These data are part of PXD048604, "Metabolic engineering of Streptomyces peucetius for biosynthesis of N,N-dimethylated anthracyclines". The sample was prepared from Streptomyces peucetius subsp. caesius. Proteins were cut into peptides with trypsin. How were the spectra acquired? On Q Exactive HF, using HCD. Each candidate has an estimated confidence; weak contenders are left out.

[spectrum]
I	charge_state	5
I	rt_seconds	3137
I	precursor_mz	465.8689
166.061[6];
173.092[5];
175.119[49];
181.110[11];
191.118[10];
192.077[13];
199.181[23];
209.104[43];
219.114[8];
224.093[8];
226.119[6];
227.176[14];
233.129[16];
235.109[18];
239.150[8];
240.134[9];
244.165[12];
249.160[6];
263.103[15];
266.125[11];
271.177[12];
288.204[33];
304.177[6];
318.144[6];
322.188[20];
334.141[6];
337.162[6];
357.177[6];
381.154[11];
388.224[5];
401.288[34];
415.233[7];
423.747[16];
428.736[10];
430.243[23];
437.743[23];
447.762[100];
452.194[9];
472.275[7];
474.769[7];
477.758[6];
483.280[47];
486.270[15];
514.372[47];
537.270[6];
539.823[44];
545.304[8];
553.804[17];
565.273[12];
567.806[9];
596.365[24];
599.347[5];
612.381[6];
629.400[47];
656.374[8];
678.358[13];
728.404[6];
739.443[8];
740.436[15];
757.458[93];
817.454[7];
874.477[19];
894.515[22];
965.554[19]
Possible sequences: {"KQKVDFAGPYLLAHQDLLIR": 0.99}
Theoretical neutral mass: 2324.3005 Da
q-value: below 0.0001
Precursor neutral mass: 2324.308 Da
Residues whose order the peaks leave open: K1-D5, F6-A7
Peaks accounted for: {"y1": 175.12, "internal AH-CO": 181.11, "internal FA-CO": 191.12, "internal LL-CO": 199.18, "internal AH": 209.10, "internal FA": 219.11, "internal AGP": 226.12, "internal LL": 227.18, "internal DF-CO": 235.11, "b2-H2O": 239.15, "b2-NH3": 240.13, "internal DF": 263.10, "internal HQ": 266.13, "y2-NH3": 271.18, "y2": 288.20, "internal GPY": 318.14, "internal LAH": 322.19, "internal DFA": 334.14, "internal AHQ": 337.16, "internal QDL": 357.18, "internal HQD": 381.15, "y3": 401.29, "b8-H2O 2+": 428.74, "b8 2+": 437.74, "y7 2+": 447.76, "y8-NH3 2+": 474.77, "b9-NH3 2+": 477.76, "y8 2+": 483.28, "b9 2+": 486.27, "y4": 514.37, "y9 2+": 539.82, "b10 2+": 567.81, "y10 2+": 596.37, "b5": 599.35, "y5": 629.40, "b6-H2O": 728.40, "y6-H2O": 739.44, "y6-NH3": 740.44, "y6": 757.46, "b7": 817.45, "b8": 874.48, "y7": 894.52, "y8": 965.55}